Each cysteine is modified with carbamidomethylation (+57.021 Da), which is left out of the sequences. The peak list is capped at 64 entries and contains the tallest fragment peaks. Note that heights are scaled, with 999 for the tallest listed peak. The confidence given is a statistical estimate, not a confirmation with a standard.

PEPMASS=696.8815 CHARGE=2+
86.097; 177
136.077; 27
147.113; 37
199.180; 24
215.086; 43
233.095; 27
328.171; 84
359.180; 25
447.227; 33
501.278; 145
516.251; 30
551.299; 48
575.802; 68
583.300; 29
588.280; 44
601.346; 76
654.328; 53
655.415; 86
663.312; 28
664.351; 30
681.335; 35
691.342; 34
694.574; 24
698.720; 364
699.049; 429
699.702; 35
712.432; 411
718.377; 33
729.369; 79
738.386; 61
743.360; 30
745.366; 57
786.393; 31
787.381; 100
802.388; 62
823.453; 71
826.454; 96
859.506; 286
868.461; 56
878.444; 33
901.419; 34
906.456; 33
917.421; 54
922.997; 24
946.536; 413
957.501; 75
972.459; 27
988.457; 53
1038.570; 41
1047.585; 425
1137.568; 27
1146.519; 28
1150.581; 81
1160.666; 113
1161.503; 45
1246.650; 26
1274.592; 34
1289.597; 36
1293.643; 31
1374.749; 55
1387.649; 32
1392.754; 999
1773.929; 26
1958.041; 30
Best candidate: MTLTSFGPANLIK
Posterior probability: 0.99
Modifications: none
Formula: C63H105N15O18S
Monoisotopic mass: 1391.7483 Da
Matched intensity: 53%
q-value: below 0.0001
Neutral mass: 1391.748 Da
Stretches of unproven order: M1-T2, P8-I12
Assigned peaks:
147.113: y1
655.415: y6
712.432: y7
859.506: y8
946.536: y9
1047.585: y10
1160.666: y11
233.095: b2
447.227: b4
681.335: b6
1246.650: b12
215.086: b2-18
328.171: b3-18
516.251: b5-18
663.312: b6-18
1392.754: parent
86.097: imm. L/I

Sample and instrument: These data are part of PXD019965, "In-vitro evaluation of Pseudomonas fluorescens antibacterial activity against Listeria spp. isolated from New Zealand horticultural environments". Sampled organism(s): Pseudomonas fluorescens. Pseudomonas fluorescens isolates from an apple packhouse that inhibit Listeria on solid media were profiled by whole-cell lysate proteomics to compare secretion system proteins, especially the type VI secretion system, among strains. Four strains were analysed. Sample details: material: cells; medium: BHI broth; time: 24 h growth; extract: whole-cell lysate, tryptic digest. Digestion enzyme: trypsin. The instrument was TripleTOF 6600.